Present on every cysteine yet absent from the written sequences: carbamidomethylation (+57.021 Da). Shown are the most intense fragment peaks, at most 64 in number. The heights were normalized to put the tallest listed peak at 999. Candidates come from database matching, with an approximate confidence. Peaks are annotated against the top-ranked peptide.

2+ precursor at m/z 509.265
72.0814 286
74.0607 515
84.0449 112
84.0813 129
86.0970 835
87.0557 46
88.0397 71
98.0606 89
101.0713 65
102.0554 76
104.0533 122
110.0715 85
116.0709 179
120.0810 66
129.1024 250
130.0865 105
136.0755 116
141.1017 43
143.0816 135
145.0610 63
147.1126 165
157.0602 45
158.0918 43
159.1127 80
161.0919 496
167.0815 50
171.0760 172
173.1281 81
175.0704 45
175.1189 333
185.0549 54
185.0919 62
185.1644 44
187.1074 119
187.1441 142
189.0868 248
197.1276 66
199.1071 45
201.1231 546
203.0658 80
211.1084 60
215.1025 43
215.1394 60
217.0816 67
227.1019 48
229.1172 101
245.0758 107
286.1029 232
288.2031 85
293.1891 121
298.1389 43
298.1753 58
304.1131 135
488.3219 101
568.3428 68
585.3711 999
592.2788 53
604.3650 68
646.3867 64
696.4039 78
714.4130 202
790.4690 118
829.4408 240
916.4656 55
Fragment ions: 175.1189 (y1 +R); 288.2031 (y2 +L); 488.3219 (y4 +SL); 585.3711 (y5 +P); 293.1891 (y5++); 714.4130 (y6 +E); 829.4408 (y7 +D); 916.4656 (y8 +S); 189.0868 (b2 +TS); 304.1131 (b3 +D); 158.0918 (y1-NH3); 568.3428 (y5-NH3); 696.4039 (y6-H2O); 171.0760 (b2-H2O); 286.1029 (b3-H2O); 74.0607 (a1); 161.0919 (a2); 167.0815 (PS-H2O internal); 173.1281 (SL-CO internal); 175.0704 (SD-CO internal); 185.0549 (SD-H2O internal); 185.0919 (PS internal); 199.1071 (EP-CO internal); 201.1231 (SL internal); 203.0658 (SD internal); 217.0816 (DE-CO internal); 227.1019 (EP internal); 245.0758 (DE internal); 298.1753 (PSL internal); 84.0449 (Imm-E-H2O); 86.0970 (Imm-L/I); 88.0397 (Imm-D); 102.0554 (Imm-E)
Suggested sequence: TSDEPSLLR
Assignment confidence: 0.99
Elemental formula: C42H72N12O17
Intensity explained: 68%
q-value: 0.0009
Precursor neutral mass: 1016.515 Da
Stretches of unproven order: S6-L7

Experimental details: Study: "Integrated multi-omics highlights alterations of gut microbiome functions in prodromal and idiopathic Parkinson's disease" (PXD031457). The sample: organism: human gut metagenome; material: feces. Digestion was done with trypsin. The experiment used Q Exactive HF as its mass spectrometer.